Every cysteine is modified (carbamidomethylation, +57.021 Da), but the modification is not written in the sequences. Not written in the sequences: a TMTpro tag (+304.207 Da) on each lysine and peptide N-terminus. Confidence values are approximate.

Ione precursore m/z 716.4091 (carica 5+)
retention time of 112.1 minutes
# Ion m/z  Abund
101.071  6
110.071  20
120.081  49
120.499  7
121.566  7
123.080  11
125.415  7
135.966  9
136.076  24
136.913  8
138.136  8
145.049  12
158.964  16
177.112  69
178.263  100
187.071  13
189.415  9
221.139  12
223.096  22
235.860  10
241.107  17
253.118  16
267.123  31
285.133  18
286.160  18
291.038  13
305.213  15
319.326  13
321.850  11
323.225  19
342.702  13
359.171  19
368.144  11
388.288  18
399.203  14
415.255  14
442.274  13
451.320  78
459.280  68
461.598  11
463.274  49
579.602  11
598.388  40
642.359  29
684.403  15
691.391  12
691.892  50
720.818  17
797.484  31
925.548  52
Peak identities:
y1: 451.320
y2: 598.388
b1: 442.274
b2++: 286.160
b3: 684.403
b3++: 342.702
b4: 797.484
b5: 925.548
b5++: 463.274
b8++: 642.359
b9++: 691.892
int. EG: 187.071
int. PFN: 359.171
int. EKE: 691.391
imm Q: 101.071
imm H: 110.071
imm F: 120.081
imm Y: 136.076
tag ion: 305.213
Putative peptide: HELLQPFNVLYEKEGEFVAQFK
Certainty: fairly confident, 90%
Mods: only the fixed ones
Molecular formula: C150[13C]21H260N32[15N]6O44
Monoisotopic mass: 3576.9802 Da
Precursor error: +8.1 ppm
Cleavages seen: 9 of 21
From protein: Proliferation-associated protein 2G4 (Pa2g4, P50580)
Stretches of unproven order: P6-N8, L10-Q20

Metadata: The biological source of the sample is Mus musculus. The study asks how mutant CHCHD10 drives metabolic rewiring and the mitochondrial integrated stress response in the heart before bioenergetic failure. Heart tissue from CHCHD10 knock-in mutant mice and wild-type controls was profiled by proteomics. Sample details: material: heart. The digestion used trypsin. Instrument: Orbitrap Fusion Lumos; fragmentation: HCD.